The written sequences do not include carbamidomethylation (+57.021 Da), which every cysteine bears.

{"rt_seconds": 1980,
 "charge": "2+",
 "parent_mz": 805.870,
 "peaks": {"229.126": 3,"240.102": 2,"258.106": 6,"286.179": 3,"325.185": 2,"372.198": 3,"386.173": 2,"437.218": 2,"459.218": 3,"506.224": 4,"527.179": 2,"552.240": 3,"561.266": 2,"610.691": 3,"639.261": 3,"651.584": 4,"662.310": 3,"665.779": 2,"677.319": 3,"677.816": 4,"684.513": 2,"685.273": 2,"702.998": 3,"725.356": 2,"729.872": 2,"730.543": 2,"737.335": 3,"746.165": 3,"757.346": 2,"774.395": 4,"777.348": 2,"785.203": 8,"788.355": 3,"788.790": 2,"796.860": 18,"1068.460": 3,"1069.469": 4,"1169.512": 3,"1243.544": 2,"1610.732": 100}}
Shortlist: {"EQIATGKDDDEYAR": "90%"}
Theoretical neutral mass: 1609.7220 Da | Matched intensity: 65% | Bond coverage: 4 of 13 | Organism: Schizosaccharomyces pombe | Precursor neutral mass: 1609.725 Da | Order not fixed by the main ion series: E1-Q2, I3-A4, K7-R14
Fragment ions:
| m/z | ion |
|---|---|
| 229.126 | y2-NH3 |
| 240.102 | b2-H2O |
| 258.106 | b2 |
| 506.224 | y8²⁺ |
| 677.319 | y12²⁺ |
| 677.816 | y12²⁺ isotope |
| 796.860 | precursor-H2O²⁺ |
| 1068.460 | y9 |
| 1069.469 | y9 isotope |
| 1169.512 | y10 |
| 1610.732 | precursor |

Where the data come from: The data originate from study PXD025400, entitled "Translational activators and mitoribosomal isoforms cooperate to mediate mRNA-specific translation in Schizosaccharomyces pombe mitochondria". Source organism: Schizosaccharomyces pombe 927. Sample conditions: material: mitochondria; extract: anti-cMyc immunoprecipitate. The proteins were cleaved with trypsin. MS instrument: timsTOF Pro.